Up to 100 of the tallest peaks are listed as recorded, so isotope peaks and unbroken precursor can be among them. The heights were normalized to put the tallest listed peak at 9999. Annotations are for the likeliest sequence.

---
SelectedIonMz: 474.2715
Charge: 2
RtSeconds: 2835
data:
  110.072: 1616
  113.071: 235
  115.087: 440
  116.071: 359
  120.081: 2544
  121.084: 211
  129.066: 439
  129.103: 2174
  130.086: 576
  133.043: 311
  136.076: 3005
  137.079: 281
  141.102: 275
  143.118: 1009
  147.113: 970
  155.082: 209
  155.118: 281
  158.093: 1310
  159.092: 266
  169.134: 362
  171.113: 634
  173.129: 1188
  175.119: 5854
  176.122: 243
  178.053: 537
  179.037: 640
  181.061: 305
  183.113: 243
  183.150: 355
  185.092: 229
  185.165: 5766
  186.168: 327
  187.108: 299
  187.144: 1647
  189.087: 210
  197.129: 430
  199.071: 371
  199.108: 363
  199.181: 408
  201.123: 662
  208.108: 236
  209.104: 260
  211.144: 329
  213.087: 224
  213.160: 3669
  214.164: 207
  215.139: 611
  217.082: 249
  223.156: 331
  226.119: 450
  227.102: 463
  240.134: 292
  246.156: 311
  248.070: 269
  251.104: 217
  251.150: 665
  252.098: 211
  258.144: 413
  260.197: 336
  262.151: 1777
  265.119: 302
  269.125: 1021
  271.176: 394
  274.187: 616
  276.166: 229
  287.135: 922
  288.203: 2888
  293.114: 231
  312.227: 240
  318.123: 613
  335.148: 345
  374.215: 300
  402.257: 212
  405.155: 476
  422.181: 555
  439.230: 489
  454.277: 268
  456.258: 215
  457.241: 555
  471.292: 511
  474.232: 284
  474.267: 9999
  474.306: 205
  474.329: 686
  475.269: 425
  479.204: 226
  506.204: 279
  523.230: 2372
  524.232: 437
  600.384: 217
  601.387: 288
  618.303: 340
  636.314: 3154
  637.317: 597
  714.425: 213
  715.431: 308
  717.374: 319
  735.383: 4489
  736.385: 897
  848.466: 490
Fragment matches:
y1 +R	175.119
y2 +C[+57.0215]	335.148
y3 +S	422.181
y4 +T	523.230
y5 +L	636.314
y6 +V	735.383
y7 +L	848.466
b2 +VL	213.160
b3 +V	312.227
y1-NH3	158.093
y2-NH3	318.123
y3-NH3	405.155
y4-NH3	506.204
y5-H2O	618.303
y6-H2O	717.374
a2	185.165
internal-LT-CO	187.144
internal-TS	189.087
internal-LT-H2O	197.129
internal-LT	215.139
internal-SC[+57.0215]	248.070
imm C(cam)	133.043
y1 M+1	176.122
a2 M+1	186.168
b2 M+1	214.164
y4 M+1	524.232
y5 M+1	637.317
y6 M+1	736.385
Hits:
* VLVLTSC[+57.0215]R [0.99]
Modifications: carbamidomethylation on C7 | Formula: C40H74N12O12S | Precursor mass error: +1.5 ppm | Matched intensity: 42% | Backbone bonds with an ion: 7 of 7 | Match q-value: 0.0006 | Protein: F-actin-uncapping protein LRRC16A (Carmil1, Q6EDY6) | Residues: 45-52 | Taxon: Mus musculus | Measured neutral mass: 946.528 Da

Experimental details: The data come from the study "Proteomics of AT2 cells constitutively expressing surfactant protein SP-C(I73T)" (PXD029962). The analysed material came from Mus musculus. Sample details: strain: C57BL/6J; material: isolated lung alveolar type 2 cells; genotype: wild type (WT/CreERT). Digest: trypsin. Fragmentation was carried out by HCD, with Q Exactive HF as the instrument.